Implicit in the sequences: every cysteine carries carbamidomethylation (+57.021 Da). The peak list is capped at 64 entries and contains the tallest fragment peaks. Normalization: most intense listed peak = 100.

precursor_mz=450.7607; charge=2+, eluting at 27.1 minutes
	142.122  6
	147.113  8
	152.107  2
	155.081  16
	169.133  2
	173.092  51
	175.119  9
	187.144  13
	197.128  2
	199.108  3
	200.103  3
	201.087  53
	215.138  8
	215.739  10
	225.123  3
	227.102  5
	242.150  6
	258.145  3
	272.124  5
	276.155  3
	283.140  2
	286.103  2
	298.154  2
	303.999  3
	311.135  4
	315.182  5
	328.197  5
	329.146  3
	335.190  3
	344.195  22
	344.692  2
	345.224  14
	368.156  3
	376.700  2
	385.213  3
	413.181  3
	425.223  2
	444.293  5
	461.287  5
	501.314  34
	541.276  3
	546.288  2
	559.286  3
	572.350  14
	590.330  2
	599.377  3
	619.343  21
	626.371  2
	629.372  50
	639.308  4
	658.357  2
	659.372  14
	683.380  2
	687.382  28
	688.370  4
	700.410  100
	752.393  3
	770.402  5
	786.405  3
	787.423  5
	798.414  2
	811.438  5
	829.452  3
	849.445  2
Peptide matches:
1. IQIQEAAK	more likely than not
2. LQEAVNVK	less likely
The fragments do not clearly separate these candidates.
Neutral mass: 899.507 Da
Fragment matches, taking the likeliest candidate: 147.113 = y1; 225.123 = b2-NH3; 242.150 = b2; 385.213 = y7-H2O(2+); 546.288 = y5; 659.372 = y6; 770.402 = y7-NH3; 787.423 = y7

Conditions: The analysed material came from Bos taurus. Recorded for this sample: material: testes parenchyma. The peptides come from proteins digested with trypsin. Instrument = Q Exactive; fragmentation = HCD.